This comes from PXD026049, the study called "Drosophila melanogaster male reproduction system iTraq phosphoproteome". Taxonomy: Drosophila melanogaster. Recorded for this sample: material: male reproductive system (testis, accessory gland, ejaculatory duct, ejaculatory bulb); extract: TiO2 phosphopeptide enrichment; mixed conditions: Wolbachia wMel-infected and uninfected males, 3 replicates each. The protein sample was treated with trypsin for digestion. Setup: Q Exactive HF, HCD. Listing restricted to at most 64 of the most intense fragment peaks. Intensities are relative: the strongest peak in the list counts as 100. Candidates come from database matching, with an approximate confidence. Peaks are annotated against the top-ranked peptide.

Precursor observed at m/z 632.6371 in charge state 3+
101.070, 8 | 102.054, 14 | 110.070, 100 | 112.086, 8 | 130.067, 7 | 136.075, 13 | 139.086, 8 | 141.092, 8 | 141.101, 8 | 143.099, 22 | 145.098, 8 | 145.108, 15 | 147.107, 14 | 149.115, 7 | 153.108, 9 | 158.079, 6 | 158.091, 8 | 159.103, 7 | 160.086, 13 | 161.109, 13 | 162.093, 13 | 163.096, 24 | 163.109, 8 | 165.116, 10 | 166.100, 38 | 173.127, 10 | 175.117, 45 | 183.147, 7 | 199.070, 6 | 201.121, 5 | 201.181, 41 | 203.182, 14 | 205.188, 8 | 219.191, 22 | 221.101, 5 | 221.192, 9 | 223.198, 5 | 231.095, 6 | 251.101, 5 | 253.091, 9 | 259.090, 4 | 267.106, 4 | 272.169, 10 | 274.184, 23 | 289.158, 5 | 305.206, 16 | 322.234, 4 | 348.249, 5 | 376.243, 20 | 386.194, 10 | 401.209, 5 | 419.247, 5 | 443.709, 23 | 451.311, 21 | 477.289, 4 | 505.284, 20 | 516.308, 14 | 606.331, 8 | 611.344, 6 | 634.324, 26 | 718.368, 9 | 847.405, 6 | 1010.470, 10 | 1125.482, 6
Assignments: 102.054 immonium E, 110.070 immonium H, 112.086 immonium R-NH3, 136.075 immonium Y, 158.091 y1-NH3, 175.117 y1, 231.095 internal EE-CO, 253.091 internal HD, 259.090 internal EE, 267.106 internal EH, 274.184 y2, 305.206 cleaved tag, 348.249 a1, 376.243 b1, 386.194 b4^2, 443.709 b5^2, 477.289 a2, 505.284 b2, 516.308 y4, 606.331 a3, 634.324 b3, 718.368 y6, 847.405 y7, 1010.470 y8, 1125.482 y9
Call: [iTRAQ8plex]-AEEHDYESDLEVR
Match probability: 99%
Error: +2.3 ppm; Bonds covered: 10 of 12; Precursor neutral mass: 1894.889 Da; Residues the ladder does not order: S8-D9, L10-E11